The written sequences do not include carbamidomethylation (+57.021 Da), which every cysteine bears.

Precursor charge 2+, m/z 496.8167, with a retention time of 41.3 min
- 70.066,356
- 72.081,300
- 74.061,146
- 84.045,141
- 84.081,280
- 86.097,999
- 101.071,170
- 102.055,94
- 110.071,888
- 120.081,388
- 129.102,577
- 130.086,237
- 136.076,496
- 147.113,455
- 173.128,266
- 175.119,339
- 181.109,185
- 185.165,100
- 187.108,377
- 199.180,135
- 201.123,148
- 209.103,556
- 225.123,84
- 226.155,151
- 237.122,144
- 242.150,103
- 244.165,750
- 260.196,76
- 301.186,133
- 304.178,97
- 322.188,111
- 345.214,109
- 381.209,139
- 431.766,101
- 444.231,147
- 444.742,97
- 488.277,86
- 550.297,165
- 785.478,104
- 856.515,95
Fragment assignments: 84.045 -> immonium Q-NH3; 84.081 -> immonium K-NH3; 86.097 -> immonium L/I; 101.071 -> immonium Q; 110.071 -> immonium H; 129.102 -> y(1)-H2O; 130.086 -> y(1)-NH3; 147.113 -> y(1); 225.123 -> b(2)-NH3; 242.150 -> b(2); 260.196 -> y(2); 431.766 -> y(7)-NH3(2+)
Best hit: IQQLHILK
Chance of being right: 90%
Calculated mass: 991.6179 Da
Precursor error: +1.0 ppm
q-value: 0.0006
Organism: Mus musculus
Order not shown by the fragments: I1-Q2, Q3-I6
Another precursor seems to contribute: HALLDVTPK [z=2] - 209.103 -> b(2); 244.165 -> y(2); 322.188 -> b(3); 345.214 -> y(3); 550.297 -> b(5); 785.478 -> y(7); 856.515 -> y(8)

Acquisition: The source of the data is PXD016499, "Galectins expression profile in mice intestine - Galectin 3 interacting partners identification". Organism of origin: Mus musculus. The sample: strain: C57BL/6; material: jejunum enterocytes. Proteolytic enzyme: trypsin. Fragment ions were generated by HCD.